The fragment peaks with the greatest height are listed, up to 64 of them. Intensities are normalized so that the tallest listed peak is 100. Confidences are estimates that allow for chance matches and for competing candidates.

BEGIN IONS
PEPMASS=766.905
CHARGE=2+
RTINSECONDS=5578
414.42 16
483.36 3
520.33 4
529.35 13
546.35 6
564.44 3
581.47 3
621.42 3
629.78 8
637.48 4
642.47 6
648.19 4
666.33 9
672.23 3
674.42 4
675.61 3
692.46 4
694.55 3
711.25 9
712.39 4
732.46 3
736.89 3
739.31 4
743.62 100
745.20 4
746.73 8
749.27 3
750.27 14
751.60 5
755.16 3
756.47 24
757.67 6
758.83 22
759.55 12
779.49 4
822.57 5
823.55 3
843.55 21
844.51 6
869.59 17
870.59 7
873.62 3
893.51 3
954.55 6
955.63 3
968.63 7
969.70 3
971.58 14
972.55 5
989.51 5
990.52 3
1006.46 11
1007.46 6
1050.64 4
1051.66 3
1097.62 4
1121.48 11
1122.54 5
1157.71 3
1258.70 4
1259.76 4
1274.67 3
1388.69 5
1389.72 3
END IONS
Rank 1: NRPDIDQLTGYLK
How sure: 90%
Modifications: none | Chemical formula: C67H109N19O22 | Calculated mass: 1531.7995 Da | Precursor neutral mass: 1531.795 Da | Stretches of unproven order: N1-D4, I5-D6, Q7-L8, T9-K13
Fragment ions: 483.36 b4+, 581.47 y5+, 711.25 b6+, 712.39 b6+ isotope, 758.83 p-NH3++, 1050.64 y9+

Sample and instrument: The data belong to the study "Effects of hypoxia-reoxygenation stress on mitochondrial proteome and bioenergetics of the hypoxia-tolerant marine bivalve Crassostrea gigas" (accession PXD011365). The sample was prepared from Magallana gigas. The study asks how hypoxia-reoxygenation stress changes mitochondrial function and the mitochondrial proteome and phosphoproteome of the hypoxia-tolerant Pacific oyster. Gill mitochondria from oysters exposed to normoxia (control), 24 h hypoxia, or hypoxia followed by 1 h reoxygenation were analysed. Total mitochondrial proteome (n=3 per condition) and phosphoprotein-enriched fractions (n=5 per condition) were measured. Recorded for this sample: material: gill mitochondria; extract: phosphoprotein-enriched mitochondrial proteins. Digestion: trypsin. The peptide ions were fragmented by CID. Fragment masses are of low resolution, good to about 0.5 m/z.